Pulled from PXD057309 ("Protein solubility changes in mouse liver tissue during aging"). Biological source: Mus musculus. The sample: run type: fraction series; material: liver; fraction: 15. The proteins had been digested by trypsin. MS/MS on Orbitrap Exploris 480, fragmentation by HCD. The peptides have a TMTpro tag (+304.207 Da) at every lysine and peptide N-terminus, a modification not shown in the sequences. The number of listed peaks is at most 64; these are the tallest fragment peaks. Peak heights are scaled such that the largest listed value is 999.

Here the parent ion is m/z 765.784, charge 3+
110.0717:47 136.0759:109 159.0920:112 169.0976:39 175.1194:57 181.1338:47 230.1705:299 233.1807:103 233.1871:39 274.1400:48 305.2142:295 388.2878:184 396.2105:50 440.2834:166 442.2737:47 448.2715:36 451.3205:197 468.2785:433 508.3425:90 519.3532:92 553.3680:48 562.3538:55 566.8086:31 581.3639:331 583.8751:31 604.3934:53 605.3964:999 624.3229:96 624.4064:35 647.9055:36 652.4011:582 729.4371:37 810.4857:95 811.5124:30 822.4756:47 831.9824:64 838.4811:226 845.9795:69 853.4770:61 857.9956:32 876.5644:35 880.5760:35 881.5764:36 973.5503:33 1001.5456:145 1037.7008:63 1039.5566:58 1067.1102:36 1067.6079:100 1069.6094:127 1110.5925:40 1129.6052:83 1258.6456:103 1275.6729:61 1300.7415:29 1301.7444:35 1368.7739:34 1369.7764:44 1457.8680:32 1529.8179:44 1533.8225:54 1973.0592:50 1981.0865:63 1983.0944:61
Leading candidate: YLAWYQEKPGK
Match confidence: very high, 99%
Mods: only the fixed ones; Molecular formula: C91[13C]21H170N18[15N]6O26; Monoisotopic mass: 2294.3245 Da; Share of listed intensity explained: 68%; Bond coverage: 10 of 10; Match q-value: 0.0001; Order not shown by the fragments: none
Ion assignments:
110.0717 47 ?
136.0759 109 imm. Y
159.0920 112 imm. W
169.0976 39 ?
175.1194 57 ?
181.1338 47 ?
230.1705 299 ?
233.1807 103 ?
233.1871 39 ?
274.1400 48 ?
305.2142 295 tag ion
388.2878 184 ?
396.2105 50 ?
440.2834 166 a1
442.2737 47 ?
448.2715 36 ?
451.3205 197 y1
468.2785 433 b1
508.3425 90 y2
519.3532 92 y4(2+)
553.3680 48 a2
562.3538 55 internal EK
566.8086 31 ?
581.3639 331 b2
583.8751 31 y5(2+)
604.3934 53 ?
605.3964 999 y3
624.3229 96 ?
624.4064 35 a3
647.9055 36 y6(2+)
652.4011 582 b3
729.4371 37 y7(2+)
810.4857 95 a4
811.5124 30 ?
822.4756 47 y8(2+)
831.9824 64 ?
838.4811 226 b4
845.9795 69 b8(2+)
853.4770 61 internal YQEK
857.9956 32 y9(2+)
876.5644 35 ?
880.5760 35 ?
881.5764 36 ?
973.5503 33 a5
1001.5456 145 b5
1037.7008 63 y4
1039.5566 58 ?
1067.1102 36 ?
1067.6079 100 ?
1069.6094 127 ?
1110.5925 40 ?
1129.6052 83 b6
1258.6456 103 b7
1275.6729 61 ?
1300.7415 29 ?
1301.7444 35 ?
1368.7739 34 ?
1369.7764 44 ?
1457.8680 32 y7
1529.8179 44 ?
1533.8225 54 ?
1973.0592 50 ?
1981.0865 63 ?
1983.0944 61 ?